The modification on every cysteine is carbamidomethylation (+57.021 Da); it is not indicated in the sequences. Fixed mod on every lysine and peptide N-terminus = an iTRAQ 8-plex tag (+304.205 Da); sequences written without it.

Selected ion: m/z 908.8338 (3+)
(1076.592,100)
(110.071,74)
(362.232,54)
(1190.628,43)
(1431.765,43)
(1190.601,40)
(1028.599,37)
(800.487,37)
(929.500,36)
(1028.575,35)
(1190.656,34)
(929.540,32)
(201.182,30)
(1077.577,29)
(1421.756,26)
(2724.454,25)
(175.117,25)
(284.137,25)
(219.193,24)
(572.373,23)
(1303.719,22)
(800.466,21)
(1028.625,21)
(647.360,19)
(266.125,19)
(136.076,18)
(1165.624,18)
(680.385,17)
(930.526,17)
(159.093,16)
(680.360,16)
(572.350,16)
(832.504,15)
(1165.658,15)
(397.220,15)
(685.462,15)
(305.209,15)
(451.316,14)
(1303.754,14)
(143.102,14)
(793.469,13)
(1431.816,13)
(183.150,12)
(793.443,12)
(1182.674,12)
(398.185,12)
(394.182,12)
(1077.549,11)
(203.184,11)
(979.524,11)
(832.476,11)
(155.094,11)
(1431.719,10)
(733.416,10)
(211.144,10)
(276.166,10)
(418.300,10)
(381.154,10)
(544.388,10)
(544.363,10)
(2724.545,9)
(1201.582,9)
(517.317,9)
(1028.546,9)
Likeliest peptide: GPLLDEVHQQINPWIYQITR
How sure: 99%
Not ruled out: none
Modifications: only the fixed ones; Share of listed intensity explained: 53%; Cleavages seen: 17 of 19; Observed mass: 2723.480 Da; Peptide ends: one end was not made by the enzyme; Order not shown by the fragments: P2-L3, Q17-I18
Annotated peaks: 175.117: y1, 276.166: y2, 517.317: y4, 680.385: y5, 793.469: y6, 979.524: y7, 1076.592: y8, 1190.628: y9, 1303.719: y10, 1431.765: y11, 362.232: b1, 572.373: b3, 685.462: b4, 800.487: b5, 929.540: b6, 1028.599: b7, 1165.658: b8, 647.360: b9++, 1421.756: b10, 183.150: internal-PL-CO, 211.144: internal-PL, 266.125: internal-HQ, 394.182: internal-HQQ, 398.185: internal-NPW, 110.071: H immonium, 136.076: Y immonium, 159.093: W immonium

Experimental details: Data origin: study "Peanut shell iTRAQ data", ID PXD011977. Sample from Arachis hypogaea. Conditions of this sample: run type: fraction series; material: shell; extract: high-pH reversed-phase peptide fraction; itraq channels: mixed treatment conditions. Protease: trypsin. The mass spectrometer used for acquisition was TripleTOF 5600.